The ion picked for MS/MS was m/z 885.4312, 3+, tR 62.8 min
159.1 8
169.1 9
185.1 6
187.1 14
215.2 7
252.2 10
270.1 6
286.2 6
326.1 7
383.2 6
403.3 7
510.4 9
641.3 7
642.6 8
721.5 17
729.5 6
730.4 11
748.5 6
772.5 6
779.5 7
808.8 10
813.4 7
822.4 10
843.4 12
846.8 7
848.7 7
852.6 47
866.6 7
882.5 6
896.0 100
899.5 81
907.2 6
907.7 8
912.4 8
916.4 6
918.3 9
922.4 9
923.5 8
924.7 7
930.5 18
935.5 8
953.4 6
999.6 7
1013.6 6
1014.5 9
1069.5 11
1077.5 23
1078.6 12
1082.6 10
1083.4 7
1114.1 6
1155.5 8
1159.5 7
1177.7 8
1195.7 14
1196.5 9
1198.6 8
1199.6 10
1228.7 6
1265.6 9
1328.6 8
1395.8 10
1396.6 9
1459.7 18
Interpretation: QGGEFSSLFELPATIFSEGM(ox)YTVK
Chance of being right: 0.90
PTMs: oxidation on M20; Chemical formula: C121H180N26O39S; Theoretical neutral mass: 2653.2622 Da; Precursor mass error: +3.6 ppm; Bond coverage: 8 of 23; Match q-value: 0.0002; Protein: LTD domain-containing protein (Nmar_0616, A9A383); Protein positions: 792-815; Protein's organism: Nitrosopumilus maritimus
Identified fragments:
| m/z | ion |
|---|---|
| 1077.5 | y9 |
| 930.5 | y8 |
| 1459.7 | y13 |
| 721.5 | y13-18^2 |
| 1195.7 | b11 |
| 843.4 | y7 |
| 1078.6 | y9 13C |
| 730.4 | y13^2 |
| 1082.6 | b10 |
| 1196.5 | b11 13C |
| 169.1 | b2-17 |
| 510.4 | y4 |
| 935.5 | b9-18 |
| 912.4 | y8-18 |
| 1177.7 | b11-18 |
| 215.2 | a3 |
| 999.6 | b19^2 |
| 953.4 | b9 |

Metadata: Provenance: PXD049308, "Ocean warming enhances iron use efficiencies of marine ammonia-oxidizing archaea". This sample is of Nitrosopumilus maritimus SCM1 origin. Sample details: strain: SCM1; material: whole cells; medium: trace metal clean medium with 1 mM ammonia. Peptides were generated by digestion with trypsin. Measurements were performed with Orbitrap Fusion as the instrument. Low-resolution MS/MS; allow 0.5 m/z on fragment masses.